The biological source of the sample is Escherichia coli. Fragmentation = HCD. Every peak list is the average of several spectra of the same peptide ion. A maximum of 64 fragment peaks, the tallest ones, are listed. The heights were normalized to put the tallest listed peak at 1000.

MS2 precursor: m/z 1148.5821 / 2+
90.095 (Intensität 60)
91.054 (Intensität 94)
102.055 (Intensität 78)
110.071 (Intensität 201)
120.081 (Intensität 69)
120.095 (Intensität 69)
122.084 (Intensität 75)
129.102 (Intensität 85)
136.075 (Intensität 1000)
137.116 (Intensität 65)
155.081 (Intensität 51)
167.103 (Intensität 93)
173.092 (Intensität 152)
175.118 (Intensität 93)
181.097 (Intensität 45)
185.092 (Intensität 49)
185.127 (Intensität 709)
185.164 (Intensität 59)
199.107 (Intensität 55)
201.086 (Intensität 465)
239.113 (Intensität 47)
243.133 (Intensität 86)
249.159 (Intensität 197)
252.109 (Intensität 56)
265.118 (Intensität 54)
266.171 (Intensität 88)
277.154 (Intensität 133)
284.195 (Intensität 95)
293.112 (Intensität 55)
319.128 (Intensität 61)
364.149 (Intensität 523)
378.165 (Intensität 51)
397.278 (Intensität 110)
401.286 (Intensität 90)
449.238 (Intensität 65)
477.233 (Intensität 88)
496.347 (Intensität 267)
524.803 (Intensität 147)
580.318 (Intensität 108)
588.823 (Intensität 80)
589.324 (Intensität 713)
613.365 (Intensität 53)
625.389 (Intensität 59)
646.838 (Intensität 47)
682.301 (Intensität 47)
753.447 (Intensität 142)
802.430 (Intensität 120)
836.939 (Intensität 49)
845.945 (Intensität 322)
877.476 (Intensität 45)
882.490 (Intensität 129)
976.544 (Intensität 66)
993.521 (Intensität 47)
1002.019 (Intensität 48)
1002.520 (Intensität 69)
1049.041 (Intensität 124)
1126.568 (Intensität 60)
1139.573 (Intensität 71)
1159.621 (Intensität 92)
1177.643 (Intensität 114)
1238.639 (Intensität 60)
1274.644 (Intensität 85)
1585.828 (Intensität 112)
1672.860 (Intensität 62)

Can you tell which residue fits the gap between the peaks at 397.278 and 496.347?
Gap 99.069: valine (V), residue mass 99.068.

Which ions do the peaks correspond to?
185.13 y1, 284.20 y2, 397.28 y3, 496.35 y4, 625.39 y5, 753.45 y6, 882.49 y7, 1177.64 y9, 589.32 y9++, 646.84 y10++, 802.43 y13++, 845.95 y14++, 201.09 b2, 364.15 b3, 477.23 b4, 1159.62 y9-H2O, 580.32 y9-H2O++, 1585.83 y13-H2O, 1672.86 y14-H2O, 836.94 y14-H2O++, 173.09 a2, 449.24 a4, 1139.57 precursor-H2O++, 181.10 int PT-H2O, 185.09 int SP, 199.11 int PT, 243.13 int LE, 249.16 int YL-CO, 265.12 int EY-CO, 277.15 int YL, 293.11 int EY, 102.06 Imm-E, 136.08 Imm-Y

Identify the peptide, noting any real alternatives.
AEYLESPTIDER[Label:13C(6)15N(4)]EQEVLVR[Label:13C(6)15N(4)]
Certainty: confident

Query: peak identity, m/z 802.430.
The signal at m/z 802.430 corresponds to y13++, namely the last 13 residues (PTIDEREQEVLVR), charge 2+.

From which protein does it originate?
Lon protease (lon, P0A9M0), residues 114 to 132.

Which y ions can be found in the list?
y1, y2, y3, y4, y5, y6, y7, y9, y10, y13 and y14.

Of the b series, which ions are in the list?
b2, b3 and b4.